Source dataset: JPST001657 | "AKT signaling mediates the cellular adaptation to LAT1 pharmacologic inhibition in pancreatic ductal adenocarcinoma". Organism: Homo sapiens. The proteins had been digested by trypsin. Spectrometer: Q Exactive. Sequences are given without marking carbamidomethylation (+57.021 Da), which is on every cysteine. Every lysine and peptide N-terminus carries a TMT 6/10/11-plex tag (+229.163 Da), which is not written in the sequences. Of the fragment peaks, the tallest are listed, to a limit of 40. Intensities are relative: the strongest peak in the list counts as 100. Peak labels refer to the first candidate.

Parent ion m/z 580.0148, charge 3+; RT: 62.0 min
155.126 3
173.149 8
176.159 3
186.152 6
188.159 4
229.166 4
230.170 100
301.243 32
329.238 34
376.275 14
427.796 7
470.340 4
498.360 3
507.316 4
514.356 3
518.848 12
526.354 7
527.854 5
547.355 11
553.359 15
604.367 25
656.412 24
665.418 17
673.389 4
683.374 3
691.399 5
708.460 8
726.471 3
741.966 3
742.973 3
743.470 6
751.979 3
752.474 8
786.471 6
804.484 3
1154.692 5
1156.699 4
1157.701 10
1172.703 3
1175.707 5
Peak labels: y_1 +K = 376.275; y_2 +M = 507.316; y_3 +P = 604.367; b_1 +V = 329.238; b_4 2+ +PAK = 427.796; y_4-H3PO4 = 673.389; y_5-H3PO4 = 786.471; y_8-H3PO4 2+ = 656.412; b_6-H3PO4 2+ = 518.848; a_1 = 301.243; prec-H3PO4 3+ = 547.355; PAK internal = 526.354; whole tag = 230.170
Proposed sequence: VPAKLS(ph)PMK
Assignment confidence: 99%
Mods: phosphorylation on S6 | Elemental formula: C68[13C]12H140N14[15N]3O20PS | Monoisotopic mass: 1737.0233 Da | Explained intensity: 65% | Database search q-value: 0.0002 | Protein match: Nuclear pore complex protein Nup214 (NUP214, P35658) | Precursor neutral mass: 1737.023 Da